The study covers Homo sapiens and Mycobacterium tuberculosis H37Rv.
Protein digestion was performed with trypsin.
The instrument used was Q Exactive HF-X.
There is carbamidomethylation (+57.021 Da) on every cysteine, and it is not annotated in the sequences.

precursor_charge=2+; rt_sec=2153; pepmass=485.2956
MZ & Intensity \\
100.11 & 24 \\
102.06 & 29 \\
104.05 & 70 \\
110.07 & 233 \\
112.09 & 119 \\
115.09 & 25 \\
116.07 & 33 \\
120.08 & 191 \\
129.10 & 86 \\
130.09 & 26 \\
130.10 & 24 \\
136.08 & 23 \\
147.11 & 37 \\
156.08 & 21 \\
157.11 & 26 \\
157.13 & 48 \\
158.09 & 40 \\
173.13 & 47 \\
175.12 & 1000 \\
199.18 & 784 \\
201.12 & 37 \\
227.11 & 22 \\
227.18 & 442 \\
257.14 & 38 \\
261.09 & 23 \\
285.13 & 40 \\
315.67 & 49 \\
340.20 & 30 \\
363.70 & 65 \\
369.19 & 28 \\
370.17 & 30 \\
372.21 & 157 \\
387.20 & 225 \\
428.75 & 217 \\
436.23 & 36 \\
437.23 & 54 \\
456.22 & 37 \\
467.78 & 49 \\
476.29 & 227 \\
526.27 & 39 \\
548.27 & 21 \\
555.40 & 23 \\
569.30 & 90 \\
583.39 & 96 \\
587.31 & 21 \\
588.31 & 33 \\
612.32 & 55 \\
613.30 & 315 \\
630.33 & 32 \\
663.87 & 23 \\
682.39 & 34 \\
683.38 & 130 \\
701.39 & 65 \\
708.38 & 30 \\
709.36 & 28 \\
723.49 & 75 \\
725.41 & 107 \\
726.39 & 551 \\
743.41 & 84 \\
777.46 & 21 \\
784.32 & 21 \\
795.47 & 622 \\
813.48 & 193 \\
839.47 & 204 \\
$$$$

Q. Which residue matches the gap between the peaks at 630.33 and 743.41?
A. The observed gap, 113.08, agrees with the residue mass of leucine or isoleucine (L/I), 113.08.

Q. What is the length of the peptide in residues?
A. It has 8 residues.

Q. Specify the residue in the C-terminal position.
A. It is arginine (R).

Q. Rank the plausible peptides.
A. LLLSRPDR
Conf.: 98%

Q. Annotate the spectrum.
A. [(175.12, "y1"), (387.20, "y3"), (630.33, "y5"), (315.67, "y5^2+"), (743.41, "y6"), (372.21, "y6^2+"), (428.75, "y7^2+"), (227.18, "b2"), (583.39, "b5"), (795.47, "b7"), (157.11, "y1-H2O"), (158.09, "y1-NH3"), (369.19, "y3-H2O"), (370.17, "y3-NH3"), (526.27, "y4-NH3"), (612.32, "y5-H2O"), (613.30, "y5-NH3"), (725.41, "y6-H2O"), (726.39, "y6-NH3"), (363.70, "y6-NH3^2+"), (839.47, "y7-NH3"), (777.46, "b7-H2O"), (199.18, "a2"), (555.40, "a5"), (476.29, "prec-H2O^2+"), (173.13, "int. LS-CO"), (201.12, "int. LS"), (456.22, "int. SRPD"), (112.09, "immonium R-NH3")]

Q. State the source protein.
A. Inter-alpha-trypsin inhibitor heavy chain H4 (ITIH4, Q3T052, Bos taurus), residues 821 to 828.

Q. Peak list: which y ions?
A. y1, y3, y5, y6 and y7.